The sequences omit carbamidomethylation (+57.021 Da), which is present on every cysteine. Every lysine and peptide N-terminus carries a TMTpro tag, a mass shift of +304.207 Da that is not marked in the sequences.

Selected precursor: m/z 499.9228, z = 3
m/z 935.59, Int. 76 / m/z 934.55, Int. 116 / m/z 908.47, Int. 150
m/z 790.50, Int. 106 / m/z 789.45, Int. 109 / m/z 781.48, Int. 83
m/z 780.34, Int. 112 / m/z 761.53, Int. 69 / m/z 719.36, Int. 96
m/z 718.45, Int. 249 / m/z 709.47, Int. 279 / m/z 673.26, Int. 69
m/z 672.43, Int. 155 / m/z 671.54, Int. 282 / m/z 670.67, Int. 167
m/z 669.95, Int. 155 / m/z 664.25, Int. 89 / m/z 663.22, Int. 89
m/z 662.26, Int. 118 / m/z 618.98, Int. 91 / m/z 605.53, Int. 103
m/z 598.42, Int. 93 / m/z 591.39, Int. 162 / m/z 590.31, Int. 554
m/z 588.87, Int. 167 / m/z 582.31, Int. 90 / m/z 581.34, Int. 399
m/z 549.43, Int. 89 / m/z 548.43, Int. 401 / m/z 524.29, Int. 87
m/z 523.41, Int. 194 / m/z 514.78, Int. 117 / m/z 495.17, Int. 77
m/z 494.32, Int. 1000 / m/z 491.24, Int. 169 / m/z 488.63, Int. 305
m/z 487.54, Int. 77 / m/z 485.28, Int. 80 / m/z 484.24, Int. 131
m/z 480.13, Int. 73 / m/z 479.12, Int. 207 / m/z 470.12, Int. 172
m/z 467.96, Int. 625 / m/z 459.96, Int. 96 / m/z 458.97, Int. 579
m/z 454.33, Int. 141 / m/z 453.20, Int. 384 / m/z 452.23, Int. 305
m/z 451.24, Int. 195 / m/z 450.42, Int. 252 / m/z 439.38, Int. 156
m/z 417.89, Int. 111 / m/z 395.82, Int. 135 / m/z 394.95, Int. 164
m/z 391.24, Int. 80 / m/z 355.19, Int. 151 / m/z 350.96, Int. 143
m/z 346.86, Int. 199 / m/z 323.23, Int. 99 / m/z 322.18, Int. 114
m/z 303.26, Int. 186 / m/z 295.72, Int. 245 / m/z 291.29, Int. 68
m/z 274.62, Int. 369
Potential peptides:
#1 FEQAQHMFR (prob. 0.99)
PTMs: only the fixed ones
Elemental formula: C61[13C]7H101N17[15N]2O17S
Bond coverage: 8 of 8
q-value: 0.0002
From protein: Partitioning defective 3 homolog (PARD3, Q8TEW0)
Fragment annotation:
m/z 291.29: b2 2+
m/z 295.72: y4 2+
m/z 322.18: y2
m/z 452.23: b1
m/z 453.20: y3
m/z 454.33: y3 isotope
m/z 458.97: y7 2+
m/z 494.32: prec-H2O 3+
m/z 523.41: b6 2+
m/z 581.34: b2
m/z 582.31: b2 isotope
m/z 588.87: b7 2+
m/z 590.31: y4
m/z 591.39: y4 isotope
m/z 662.26: b8 2+
m/z 709.47: b3
m/z 718.45: y5
m/z 719.36: y5 isotope
m/z 780.34: b4
m/z 789.45: y6
m/z 908.47: b5

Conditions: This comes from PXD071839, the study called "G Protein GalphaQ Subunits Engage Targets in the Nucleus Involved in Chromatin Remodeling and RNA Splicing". The specimen is from Homo sapiens. Conditions of this sample: strain: HEK293A; material: cells; extract: streptavidin pulldown of biotinylated proteins; multiplexed conditions: Galphaq(Q209L)-TurboID, Galphaq(wild type)-TurboID, TurboID-CaaX control. Peptides were generated by digestion with trypsin. Which instrument and fragmentation? Orbitrap Fusion and CID. Expect fragment mass errors of up to 0.5 m/z.